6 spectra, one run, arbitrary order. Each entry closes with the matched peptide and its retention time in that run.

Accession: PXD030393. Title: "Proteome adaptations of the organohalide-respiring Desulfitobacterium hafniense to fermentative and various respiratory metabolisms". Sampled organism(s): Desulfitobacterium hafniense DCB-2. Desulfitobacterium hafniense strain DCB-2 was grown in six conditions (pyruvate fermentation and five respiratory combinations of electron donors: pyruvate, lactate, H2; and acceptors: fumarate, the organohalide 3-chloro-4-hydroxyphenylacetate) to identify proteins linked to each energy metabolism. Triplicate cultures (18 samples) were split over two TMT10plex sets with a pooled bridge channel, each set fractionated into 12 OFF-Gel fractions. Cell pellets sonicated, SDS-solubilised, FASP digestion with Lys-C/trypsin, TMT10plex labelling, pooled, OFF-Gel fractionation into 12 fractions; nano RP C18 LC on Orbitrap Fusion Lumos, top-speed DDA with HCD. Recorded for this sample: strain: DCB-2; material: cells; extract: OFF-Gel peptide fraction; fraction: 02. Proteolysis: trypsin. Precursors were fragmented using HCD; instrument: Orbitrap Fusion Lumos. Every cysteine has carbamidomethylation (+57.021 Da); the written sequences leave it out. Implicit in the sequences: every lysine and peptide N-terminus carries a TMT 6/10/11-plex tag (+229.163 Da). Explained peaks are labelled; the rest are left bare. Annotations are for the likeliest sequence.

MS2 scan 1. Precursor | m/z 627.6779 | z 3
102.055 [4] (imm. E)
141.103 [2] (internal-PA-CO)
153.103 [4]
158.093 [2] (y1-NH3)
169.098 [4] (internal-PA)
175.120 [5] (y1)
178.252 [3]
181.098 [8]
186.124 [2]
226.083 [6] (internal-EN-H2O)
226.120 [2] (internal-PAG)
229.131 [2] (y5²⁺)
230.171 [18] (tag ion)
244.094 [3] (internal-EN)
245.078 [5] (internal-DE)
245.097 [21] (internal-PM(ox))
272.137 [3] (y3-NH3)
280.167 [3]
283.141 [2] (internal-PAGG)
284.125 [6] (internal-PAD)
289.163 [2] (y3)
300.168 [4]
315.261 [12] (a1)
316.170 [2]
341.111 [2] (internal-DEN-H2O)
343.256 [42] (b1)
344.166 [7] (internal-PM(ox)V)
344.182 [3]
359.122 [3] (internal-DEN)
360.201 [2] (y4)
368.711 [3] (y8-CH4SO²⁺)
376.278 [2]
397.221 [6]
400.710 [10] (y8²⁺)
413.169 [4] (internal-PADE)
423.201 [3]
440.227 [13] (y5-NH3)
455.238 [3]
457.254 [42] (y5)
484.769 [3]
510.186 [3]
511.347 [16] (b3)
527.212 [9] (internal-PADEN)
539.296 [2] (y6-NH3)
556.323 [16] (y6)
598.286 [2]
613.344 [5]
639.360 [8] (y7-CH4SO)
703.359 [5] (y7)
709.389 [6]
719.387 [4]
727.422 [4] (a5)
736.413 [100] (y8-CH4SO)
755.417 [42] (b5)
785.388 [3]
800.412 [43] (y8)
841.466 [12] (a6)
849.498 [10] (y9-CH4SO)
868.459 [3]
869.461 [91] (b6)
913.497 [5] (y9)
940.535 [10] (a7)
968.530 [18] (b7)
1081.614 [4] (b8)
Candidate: IPADENVLPM(ox)VPAGGR
Probability: 99%
tR = 89.9 min

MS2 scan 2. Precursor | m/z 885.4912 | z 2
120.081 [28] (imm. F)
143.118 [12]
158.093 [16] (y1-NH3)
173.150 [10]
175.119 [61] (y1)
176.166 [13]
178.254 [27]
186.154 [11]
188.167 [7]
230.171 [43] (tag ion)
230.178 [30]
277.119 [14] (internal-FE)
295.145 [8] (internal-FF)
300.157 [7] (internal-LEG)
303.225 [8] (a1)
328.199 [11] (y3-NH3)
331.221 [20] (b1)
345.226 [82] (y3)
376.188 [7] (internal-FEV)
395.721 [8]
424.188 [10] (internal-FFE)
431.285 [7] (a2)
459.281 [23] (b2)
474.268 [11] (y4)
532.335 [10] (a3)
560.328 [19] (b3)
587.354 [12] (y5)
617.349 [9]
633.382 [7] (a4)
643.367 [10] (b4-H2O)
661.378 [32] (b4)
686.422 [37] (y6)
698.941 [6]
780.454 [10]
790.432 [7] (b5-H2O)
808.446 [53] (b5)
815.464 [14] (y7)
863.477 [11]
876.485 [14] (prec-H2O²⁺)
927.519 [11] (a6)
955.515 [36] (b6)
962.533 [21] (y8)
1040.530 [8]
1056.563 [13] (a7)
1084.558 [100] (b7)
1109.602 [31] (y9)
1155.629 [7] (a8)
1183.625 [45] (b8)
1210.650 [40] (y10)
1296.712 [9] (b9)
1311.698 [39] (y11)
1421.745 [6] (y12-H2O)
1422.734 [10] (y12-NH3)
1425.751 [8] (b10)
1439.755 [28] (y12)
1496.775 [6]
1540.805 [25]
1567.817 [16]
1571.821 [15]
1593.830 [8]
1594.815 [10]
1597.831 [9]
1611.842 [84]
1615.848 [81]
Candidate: TQTTFFEVLEGIR
Probability: 99%
tR = 118.2 min

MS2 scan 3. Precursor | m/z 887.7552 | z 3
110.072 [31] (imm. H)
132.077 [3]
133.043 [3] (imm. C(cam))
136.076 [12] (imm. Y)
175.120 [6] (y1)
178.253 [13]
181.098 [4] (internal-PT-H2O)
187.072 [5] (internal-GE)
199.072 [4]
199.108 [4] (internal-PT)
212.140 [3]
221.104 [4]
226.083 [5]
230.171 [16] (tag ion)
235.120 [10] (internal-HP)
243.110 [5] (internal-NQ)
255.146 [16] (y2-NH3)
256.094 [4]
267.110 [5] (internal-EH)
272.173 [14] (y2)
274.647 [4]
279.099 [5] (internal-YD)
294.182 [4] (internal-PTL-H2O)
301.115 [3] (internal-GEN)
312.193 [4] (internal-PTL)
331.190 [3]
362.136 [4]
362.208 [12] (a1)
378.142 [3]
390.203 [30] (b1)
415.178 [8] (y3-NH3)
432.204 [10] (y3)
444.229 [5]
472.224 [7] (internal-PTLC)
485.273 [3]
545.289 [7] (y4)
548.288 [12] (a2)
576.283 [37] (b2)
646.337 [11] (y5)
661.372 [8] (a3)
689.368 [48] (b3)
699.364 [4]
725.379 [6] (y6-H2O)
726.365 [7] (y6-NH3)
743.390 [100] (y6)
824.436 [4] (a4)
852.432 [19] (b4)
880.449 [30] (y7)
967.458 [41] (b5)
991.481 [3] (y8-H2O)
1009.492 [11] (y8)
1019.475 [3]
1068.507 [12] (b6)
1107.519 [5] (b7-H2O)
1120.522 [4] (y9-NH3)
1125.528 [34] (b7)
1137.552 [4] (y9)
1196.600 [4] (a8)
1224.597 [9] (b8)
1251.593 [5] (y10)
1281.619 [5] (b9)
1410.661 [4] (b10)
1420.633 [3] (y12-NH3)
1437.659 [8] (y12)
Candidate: CWIYDTGVGENQEHPTLCPR
Probability: 99%
tR = 85.0 min

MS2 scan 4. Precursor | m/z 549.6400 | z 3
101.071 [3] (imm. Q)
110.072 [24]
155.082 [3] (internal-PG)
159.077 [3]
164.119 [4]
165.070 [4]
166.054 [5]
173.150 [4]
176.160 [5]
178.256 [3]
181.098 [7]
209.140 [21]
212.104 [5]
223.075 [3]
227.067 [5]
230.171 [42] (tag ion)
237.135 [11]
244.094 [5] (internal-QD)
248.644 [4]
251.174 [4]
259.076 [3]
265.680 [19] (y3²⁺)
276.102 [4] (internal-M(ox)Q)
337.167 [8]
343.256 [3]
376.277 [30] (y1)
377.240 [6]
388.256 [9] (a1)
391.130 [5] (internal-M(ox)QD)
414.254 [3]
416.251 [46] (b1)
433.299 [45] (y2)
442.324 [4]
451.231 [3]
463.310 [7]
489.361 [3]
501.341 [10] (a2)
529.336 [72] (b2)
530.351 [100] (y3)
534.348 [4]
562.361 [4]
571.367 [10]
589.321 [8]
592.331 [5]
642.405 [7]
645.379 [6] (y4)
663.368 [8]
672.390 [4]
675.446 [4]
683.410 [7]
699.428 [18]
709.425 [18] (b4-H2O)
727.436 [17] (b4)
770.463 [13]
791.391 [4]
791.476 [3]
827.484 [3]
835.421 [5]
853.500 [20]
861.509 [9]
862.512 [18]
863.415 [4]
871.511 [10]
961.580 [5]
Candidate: WLPTM(ox)QDPGK
Probability: 99%
tR = 84.9 min

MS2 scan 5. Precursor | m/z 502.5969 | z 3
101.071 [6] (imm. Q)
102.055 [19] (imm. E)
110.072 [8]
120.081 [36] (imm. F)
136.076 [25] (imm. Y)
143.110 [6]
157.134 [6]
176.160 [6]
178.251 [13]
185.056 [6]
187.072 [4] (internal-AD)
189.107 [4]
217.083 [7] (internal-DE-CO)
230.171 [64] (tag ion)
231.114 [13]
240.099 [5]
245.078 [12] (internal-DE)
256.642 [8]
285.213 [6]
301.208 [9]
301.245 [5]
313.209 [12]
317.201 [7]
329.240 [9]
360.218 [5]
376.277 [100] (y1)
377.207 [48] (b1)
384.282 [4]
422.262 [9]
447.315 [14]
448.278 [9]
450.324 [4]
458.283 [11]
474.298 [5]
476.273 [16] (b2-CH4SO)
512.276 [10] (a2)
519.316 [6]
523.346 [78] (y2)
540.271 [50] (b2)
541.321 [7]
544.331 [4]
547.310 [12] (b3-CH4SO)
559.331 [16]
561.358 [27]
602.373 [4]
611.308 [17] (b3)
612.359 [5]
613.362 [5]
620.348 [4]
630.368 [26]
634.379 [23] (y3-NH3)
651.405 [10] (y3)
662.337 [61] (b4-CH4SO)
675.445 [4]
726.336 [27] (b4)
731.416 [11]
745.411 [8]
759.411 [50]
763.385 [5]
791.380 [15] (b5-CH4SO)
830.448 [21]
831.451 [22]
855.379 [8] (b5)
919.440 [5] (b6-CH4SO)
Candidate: M(ox)YADEQFK
Probability: 99%
tR = 69.0 min

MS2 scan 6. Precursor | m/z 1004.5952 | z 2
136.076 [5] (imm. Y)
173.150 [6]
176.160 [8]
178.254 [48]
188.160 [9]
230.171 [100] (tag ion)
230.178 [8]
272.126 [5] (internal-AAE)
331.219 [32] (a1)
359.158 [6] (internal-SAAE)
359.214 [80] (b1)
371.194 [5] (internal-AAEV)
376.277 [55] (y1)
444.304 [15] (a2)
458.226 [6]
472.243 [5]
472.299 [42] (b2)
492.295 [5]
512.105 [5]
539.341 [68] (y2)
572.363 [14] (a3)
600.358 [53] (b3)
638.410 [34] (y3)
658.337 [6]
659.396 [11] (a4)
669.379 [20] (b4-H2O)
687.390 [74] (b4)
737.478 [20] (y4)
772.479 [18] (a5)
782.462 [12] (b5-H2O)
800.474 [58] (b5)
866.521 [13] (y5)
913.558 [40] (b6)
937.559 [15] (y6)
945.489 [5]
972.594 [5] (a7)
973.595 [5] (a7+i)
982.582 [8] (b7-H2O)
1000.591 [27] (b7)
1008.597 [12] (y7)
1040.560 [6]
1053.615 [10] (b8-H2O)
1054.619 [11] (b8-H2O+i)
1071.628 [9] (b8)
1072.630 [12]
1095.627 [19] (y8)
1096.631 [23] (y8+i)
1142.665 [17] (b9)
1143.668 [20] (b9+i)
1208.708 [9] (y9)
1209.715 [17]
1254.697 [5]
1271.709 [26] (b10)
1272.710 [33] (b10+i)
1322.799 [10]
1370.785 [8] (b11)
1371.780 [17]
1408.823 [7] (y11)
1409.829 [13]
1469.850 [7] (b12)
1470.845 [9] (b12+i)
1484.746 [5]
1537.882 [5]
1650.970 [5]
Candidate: ELQSLLSAAEVVYK
Probability: 99%
tR = 120.3 min